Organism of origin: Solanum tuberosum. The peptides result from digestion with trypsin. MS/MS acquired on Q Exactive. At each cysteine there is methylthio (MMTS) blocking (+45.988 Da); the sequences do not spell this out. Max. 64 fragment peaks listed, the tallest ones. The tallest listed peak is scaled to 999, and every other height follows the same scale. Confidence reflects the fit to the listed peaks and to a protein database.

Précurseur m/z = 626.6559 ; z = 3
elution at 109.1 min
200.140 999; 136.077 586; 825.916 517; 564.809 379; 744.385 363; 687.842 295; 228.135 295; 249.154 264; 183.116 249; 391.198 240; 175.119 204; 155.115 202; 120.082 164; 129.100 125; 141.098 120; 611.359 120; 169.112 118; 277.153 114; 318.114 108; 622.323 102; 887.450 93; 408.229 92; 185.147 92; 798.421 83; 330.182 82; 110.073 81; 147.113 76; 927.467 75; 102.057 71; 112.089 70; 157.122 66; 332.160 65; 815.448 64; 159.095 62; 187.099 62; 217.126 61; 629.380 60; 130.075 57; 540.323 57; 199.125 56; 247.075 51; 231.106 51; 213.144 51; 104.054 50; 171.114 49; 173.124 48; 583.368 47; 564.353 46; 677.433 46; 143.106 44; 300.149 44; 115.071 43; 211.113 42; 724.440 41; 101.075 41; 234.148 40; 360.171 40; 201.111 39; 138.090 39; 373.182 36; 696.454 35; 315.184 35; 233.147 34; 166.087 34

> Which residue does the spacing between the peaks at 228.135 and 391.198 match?
The match is tyrosine (Y): gap 163.063, residue mass 163.063.

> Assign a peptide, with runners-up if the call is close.
NLYIMDALEGEAGGLRR
Assignment confidence: 99%

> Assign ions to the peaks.
mz,ion
104.054,Imm-M
136.077,Imm-Y
171.114,internal GL
175.119,y1+
200.140,a2+
228.135,b2+
247.075,internal MD
277.153,internal LY
318.114,internal MDA
373.182,b3-H2O+
391.198,b3+
408.229,y8++
564.809,y11++
622.323,y12++
629.380,y6+
687.842,y13++
744.385,y14++
798.421,y8-NH3+
815.448,y8+
825.916,y15++
927.467,y9-NH3+